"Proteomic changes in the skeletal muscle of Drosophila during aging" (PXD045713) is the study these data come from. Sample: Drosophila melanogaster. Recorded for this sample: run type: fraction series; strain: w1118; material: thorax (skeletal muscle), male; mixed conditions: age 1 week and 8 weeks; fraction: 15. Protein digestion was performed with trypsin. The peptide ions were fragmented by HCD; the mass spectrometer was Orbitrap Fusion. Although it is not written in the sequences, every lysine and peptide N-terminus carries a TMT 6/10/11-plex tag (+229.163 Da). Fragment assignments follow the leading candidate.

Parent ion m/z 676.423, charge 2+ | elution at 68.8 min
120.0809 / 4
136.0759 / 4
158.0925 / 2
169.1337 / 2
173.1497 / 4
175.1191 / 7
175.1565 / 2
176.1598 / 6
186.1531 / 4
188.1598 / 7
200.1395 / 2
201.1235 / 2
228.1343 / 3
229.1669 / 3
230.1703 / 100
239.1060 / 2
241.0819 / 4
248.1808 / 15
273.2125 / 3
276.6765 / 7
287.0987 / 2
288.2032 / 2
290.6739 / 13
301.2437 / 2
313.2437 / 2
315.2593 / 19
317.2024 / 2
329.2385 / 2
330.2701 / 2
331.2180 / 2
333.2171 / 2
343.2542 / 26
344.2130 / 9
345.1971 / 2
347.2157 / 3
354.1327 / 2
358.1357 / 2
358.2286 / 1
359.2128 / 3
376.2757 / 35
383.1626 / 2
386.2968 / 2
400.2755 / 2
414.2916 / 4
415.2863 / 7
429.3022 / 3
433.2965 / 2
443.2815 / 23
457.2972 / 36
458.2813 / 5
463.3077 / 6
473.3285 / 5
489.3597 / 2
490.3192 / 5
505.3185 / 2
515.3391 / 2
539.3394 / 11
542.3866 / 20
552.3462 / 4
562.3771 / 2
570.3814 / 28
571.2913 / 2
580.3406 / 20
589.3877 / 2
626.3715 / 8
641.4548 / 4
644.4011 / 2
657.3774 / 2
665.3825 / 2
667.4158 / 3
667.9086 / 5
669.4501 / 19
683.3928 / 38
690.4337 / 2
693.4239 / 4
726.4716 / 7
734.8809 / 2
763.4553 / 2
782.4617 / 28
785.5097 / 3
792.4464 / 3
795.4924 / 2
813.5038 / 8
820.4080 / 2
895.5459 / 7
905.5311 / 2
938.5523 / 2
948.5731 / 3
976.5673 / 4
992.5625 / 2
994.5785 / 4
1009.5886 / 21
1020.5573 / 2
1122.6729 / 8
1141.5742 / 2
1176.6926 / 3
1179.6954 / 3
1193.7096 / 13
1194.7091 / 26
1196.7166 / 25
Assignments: [(376.2757, "y_1 +K"), (539.3394, "y_2 +Y"), (626.3715, "y_3 +S"), (683.3928, "y_4 +G"), (782.4617, "y_5 +V"), (895.5459, "y_6 +I"), (1009.5886, "y_7 +N"), (343.2542, "b_1 +L"), (457.2972, "b_2 +N"), (570.3814, "b_3 +I"), (669.4501, "b_4 +V"), (726.4716, "b_5 +G"), (813.5038, "b_6 +S"), (976.5673, "b_7 +Y"), (665.3825, "y_4-H2O"), (992.5625, "y_7-NH3"), (795.4924, "b_6-H2O"), (315.2593, "a_1"), (429.3022, "a_2"), (542.3866, "a_3"), (641.4548, "a_4"), (785.5097, "a_6"), (948.5731, "a_7"), (667.4158, "precursor-H2O^2"), (667.9086, "precursor-NH3^2"), (200.1395, "int NI-CO"), (228.1343, "int NI"), (136.0759, "imm(Y)"), (230.1703, "tag ion")]
Candidate peptides:
- LNIVGSYK | firm
Formula: C57[13C]8H108N12[15N]2O16; Calculated monoisotopic mass: 1350.8277 Da; Bonds covered: 7 of 7; Protein's organism: Drosophila melanogaster; Measured neutral mass: 1350.831 Da; Residues whose order the peaks leave open: none